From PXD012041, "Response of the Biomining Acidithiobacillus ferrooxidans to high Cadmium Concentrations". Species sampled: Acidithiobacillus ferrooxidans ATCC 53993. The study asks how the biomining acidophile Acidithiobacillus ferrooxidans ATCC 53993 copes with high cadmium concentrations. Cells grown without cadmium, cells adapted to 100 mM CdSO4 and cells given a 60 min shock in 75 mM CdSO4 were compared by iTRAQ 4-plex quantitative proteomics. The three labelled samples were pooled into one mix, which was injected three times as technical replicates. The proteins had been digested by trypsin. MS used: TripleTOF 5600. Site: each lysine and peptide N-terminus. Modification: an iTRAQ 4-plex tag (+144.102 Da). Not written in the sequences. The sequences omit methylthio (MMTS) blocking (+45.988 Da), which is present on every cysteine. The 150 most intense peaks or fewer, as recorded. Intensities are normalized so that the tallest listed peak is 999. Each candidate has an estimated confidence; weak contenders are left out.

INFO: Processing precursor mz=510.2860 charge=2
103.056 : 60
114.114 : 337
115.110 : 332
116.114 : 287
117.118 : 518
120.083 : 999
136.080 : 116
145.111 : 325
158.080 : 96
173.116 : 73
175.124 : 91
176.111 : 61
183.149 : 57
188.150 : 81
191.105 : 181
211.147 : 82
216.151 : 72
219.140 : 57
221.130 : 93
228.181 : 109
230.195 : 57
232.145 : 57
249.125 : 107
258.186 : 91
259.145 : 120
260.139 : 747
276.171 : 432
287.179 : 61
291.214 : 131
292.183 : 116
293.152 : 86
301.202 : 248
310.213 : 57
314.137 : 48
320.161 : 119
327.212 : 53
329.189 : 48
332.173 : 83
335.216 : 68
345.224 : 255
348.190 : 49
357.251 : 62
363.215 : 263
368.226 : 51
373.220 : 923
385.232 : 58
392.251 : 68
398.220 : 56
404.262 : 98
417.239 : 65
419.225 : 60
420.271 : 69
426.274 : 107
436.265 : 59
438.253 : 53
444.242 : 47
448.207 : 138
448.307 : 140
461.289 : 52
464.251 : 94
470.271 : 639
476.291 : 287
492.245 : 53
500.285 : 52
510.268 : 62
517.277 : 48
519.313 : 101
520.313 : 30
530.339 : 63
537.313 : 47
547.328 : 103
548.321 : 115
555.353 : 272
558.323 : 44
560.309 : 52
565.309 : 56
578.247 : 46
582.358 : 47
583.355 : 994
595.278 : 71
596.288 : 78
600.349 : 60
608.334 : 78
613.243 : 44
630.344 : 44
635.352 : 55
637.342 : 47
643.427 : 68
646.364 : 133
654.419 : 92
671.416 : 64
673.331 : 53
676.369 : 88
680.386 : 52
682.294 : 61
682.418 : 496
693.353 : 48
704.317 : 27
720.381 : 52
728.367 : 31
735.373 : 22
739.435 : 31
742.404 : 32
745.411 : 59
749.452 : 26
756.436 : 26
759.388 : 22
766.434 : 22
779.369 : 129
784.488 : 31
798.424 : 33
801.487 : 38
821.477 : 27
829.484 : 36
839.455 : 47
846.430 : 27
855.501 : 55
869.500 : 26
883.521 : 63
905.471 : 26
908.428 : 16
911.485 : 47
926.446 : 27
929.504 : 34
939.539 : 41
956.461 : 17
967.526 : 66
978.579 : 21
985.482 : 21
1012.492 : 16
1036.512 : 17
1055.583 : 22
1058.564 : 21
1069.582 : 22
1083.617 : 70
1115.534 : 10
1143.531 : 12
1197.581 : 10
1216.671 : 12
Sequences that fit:
1. DIPIVFTA (prob. 90%)
Formula: C46[13C]3H78N9[15N]O13; Calculated mass: 1018.5821 Da; Mass error: -24.1 ppm; Bond coverage: 6 of 7; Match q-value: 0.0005
Peak labels: 120.083 (immonium F); 583.355 (b4); 373.220 (b2); 260.139 (b1); 470.271 (b3); 117.118 (reporter); 682.418 (b5); 114.114 (reporter); 115.110 (reporter); 145.111 (tag ion); 116.114 (reporter); 345.224 (a2); 191.105 (y2); 320.161 (y3-18); 249.125 (int FT); 221.130 (int FT-28); 419.225 (y4-18); 232.145 (a1); 310.213 (int PIV); 348.190 (int VFT); 829.484 (b6)